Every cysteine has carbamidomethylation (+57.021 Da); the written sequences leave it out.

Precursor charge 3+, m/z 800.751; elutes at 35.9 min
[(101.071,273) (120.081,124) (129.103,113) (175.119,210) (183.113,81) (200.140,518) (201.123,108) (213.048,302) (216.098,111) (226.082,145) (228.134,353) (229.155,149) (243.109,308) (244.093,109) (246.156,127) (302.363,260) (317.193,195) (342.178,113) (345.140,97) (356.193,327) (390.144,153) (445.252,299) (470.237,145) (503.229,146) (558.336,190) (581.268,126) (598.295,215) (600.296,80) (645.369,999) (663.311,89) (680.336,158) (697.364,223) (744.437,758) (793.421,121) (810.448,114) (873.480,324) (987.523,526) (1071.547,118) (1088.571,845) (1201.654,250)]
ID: NLQNQVLNQM[+15.9949]ITNEVSIQAAR
Reliability: 99%
Matched intensity: 89% | Backbone bonds with an ion: 17 of 20 | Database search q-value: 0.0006
Peak identities:
ion	m/z
y1	175.12
y2	246.16
y3	317.19
y4	445.25
y5	558.34
y6	645.37
y7	744.44
y8	873.48
y9	987.52
y10	1088.57
y11	1201.65
b2	228.13
b3	356.19
b4	470.24
b5	598.30
b6	697.36
b7	810.45
y10-NH3	1071.55
b5-NH3	581.27
b6-NH3	680.34
b7-NH3	793.42
a2	200.14
internal SI-H2O	183.11
internal SI	201.12
internal TN	216.10
internal NE-H2O	226.08
internal QN	243.11
internal NE	244.09
internal NQV	342.18
internal TNE	345.14
internal NQM[+15.9949]	390.14
internal LNQM[+15.9949]	503.23
immonium Q	101.07

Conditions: Material from Legionella pneumophila was analysed. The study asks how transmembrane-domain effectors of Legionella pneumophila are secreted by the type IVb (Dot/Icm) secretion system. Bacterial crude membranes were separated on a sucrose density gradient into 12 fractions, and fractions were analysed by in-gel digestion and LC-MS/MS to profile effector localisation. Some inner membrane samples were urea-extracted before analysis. Digest: trypsin. Note that the data were acquired on Q Exactive with HCD fragmentation.